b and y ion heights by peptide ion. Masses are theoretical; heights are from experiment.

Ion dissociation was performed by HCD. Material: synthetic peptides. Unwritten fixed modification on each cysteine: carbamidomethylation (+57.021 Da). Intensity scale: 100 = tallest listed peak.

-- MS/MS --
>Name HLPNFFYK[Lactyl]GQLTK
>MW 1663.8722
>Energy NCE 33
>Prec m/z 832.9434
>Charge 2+
mz[147.113]=15 "y1"
mz[248.160]=10 "y2"
mz[251.150]=100 "b2"
mz[546.325]=15 "y5"
mz[746.441]=9 "y6"
mz[909.504]=7 "y7"
mz[1414.737]=15 "y11"
mz[1417.726]=16 "b11"

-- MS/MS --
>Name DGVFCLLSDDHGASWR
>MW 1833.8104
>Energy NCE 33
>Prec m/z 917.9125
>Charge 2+
mz[175.119]=100 "y1"
mz[272.124]=35 "b3"
mz[361.198]=4 "y2"
mz[419.193]=5 "b4"
mz[448.230]=5 "y3"
mz[576.289]=13 "y5"
mz[630.272]=5 "b11 2+"
mz[708.820]=8 "y12 2+"
mz[713.348]=51 "y6"
mz[782.354]=10 "y13 2+"
mz[828.375]=26 "y7"
mz[943.402]=14 "y8"
mz[1007.450]=5 "b9"
mz[1030.434]=48 "y9"
mz[1143.518]=49 "y10"
mz[1256.602]=27 "y11"
mz[1387.595]=6 "b13"
mz[1416.632]=18 "y12"
mz[1563.701]=6 "y13"

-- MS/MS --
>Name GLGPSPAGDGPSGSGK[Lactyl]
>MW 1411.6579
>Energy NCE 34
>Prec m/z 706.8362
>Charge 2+
mz[171.113]=69 "b2"
mz[228.134]=53 "b3"
mz[276.155]=20 "y2"
mz[325.187]=17 "b4"
mz[417.185]=18 "y9 2+"
mz[678.326]=56 "y15 2+"
mz[906.432]=31 "b11"
mz[993.464]=37 "b12"
mz[1050.485]=100 "b13"

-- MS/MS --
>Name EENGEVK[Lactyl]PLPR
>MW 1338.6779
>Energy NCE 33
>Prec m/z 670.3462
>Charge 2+
mz[175.119]=11 "y1"
mz[259.092]=8 "b2"
mz[272.172]=23 "y2"
mz[341.716]=2 "y5 2+"
mz[373.135]=2 "b3"
mz[385.256]=5 "y3"
mz[430.157]=3 "b4"
mz[482.309]=100 "y4"
mz[559.199]=3 "b5"
mz[658.268]=1 "b6"
mz[682.425]=55 "y5"
mz[781.493]=55 "y6"
mz[910.536]=12 "y7"
mz[967.557]=27 "y8"
mz[1081.600]=23 "y9"

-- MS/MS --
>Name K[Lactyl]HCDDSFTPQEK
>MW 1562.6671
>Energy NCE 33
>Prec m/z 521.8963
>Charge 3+
mz[147.113]=11 "y1"
mz[251.137]=14 "y4 2+"
mz[276.155]=14 "y2"
mz[301.661]=5 "y5 2+"
mz[338.182]=39 "b2"
mz[375.195]=1 "y6 2+"
mz[404.214]=8 "y3"
mz[501.267]=100 "y4"
mz[602.314]=43 "y5"
mz[749.383]=11 "y6"
mz[836.415]=4 "y7"
mz[951.442]=1 "y8"

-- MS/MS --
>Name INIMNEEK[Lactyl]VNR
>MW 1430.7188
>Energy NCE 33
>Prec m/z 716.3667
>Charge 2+
mz[175.119]=35 "y1"
mz[228.134]=77 "b2"
mz[289.162]=9 "y2"
mz[341.218]=17 "b3"
mz[388.230]=7 "y3"
mz[480.741]=2 "y7 2+"
mz[588.346]=13 "y4"
mz[715.344]=4 "b6"
mz[717.389]=19 "y5"
mz[846.432]=15 "y6"
mz[960.474]=100 "y7"
mz[1091.515]=75 "y8"
mz[1204.599]=31 "y9"
mz[1318.642]=10 "y10"

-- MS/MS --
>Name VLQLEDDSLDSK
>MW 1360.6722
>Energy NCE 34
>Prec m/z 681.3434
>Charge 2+
mz[147.113]=14 "y1"
mz[213.160]=41 "b2"
mz[234.145]=47 "y2"
mz[341.218]=43 "b3"
mz[349.172]=35 "y3"
mz[390.175]=2 "y7 2+"
mz[454.302]=3 "b4"
mz[462.256]=15 "y4"
mz[549.288]=37 "y5"
mz[664.315]=29 "y6"
mz[779.342]=54 "y7"
mz[813.399]=2 "b7"
mz[908.384]=72 "y8"
mz[1021.468]=100 "y9"
mz[1149.527]=30 "y10"
mz[1262.611]=5 "y11"

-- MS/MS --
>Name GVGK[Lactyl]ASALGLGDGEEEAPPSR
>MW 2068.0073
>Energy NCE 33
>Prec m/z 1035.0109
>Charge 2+
mz[157.097]=6 "b2"
mz[175.119]=26 "y1"
mz[359.204]=7 "y3"
mz[414.235]=11 "b4"
mz[456.257]=65 "y4"
mz[485.272]=10 "b5"
mz[527.294]=19 "y5"
mz[656.336]=9 "y6"
mz[756.425]=8 "b8"
mz[785.379]=11 "y7"
mz[971.443]=39 "y9"
mz[1086.470]=10 "y10"
mz[1143.491]=61 "y11"
mz[1256.575]=18 "y12"
mz[1313.597]=100 "y13"
mz[1426.681]=46 "y14"
mz[1497.718]=20 "y15"
mz[1584.750]=37 "y16"
mz[1655.787]=31 "y17"